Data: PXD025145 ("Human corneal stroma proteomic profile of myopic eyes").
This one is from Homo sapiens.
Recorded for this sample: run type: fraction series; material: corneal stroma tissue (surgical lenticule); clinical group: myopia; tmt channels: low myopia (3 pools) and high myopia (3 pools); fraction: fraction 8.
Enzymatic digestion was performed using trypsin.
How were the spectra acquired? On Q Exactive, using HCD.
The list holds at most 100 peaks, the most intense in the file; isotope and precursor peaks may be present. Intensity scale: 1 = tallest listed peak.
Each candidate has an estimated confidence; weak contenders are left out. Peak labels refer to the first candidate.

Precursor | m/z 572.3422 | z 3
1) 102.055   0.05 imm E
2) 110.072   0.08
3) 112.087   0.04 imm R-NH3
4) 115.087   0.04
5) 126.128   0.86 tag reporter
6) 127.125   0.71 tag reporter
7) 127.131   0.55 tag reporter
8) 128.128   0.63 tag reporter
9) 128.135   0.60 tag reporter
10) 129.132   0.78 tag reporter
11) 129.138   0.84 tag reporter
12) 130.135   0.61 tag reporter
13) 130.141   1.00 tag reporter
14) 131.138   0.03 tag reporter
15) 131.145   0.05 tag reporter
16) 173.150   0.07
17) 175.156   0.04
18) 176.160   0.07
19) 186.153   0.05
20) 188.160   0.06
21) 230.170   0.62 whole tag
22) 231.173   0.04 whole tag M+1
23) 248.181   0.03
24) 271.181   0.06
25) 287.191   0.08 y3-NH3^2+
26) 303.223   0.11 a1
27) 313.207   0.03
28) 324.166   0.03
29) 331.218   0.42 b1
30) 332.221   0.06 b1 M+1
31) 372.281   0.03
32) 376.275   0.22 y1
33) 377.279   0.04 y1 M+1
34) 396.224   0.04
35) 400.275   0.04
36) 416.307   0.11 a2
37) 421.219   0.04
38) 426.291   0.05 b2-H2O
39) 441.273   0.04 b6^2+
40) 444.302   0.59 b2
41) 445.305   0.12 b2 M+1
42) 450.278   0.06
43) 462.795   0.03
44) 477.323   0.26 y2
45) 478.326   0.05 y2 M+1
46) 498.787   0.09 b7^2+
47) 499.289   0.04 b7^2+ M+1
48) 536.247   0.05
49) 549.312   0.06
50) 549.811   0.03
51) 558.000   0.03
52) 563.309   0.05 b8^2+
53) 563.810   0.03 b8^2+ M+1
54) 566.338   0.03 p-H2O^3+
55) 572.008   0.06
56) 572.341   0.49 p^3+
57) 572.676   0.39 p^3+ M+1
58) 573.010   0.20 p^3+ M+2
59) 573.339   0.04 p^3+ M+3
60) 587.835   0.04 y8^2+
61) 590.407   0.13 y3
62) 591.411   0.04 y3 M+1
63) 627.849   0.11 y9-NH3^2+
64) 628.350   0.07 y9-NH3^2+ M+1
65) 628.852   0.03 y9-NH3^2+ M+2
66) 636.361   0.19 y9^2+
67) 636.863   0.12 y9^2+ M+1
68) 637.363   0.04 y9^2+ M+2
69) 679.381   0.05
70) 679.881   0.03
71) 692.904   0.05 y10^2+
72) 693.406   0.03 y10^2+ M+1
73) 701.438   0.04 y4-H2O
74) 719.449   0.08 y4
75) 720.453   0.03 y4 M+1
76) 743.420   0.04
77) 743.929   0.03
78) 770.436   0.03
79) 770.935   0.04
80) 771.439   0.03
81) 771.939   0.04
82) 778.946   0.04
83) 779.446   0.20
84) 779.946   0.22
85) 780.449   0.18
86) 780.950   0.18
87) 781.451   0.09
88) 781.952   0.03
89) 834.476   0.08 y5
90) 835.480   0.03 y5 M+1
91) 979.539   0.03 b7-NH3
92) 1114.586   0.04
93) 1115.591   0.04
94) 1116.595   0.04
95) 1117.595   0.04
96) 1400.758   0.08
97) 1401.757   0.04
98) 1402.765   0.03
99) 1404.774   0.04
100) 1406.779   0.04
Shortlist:
- (tmt)-TLPPSRDELTK(tmt) [99%]
PTMs: a TMT 6/10/11-plex tag on the N-terminus and a TMT 6/10/11-plex tag on K11
Mass error: +1.0 ppm
Share of listed intensity explained: 82%
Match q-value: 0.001
Precursor neutral mass: 1714.005 Da
Peptide ends: one end was not made by the enzyme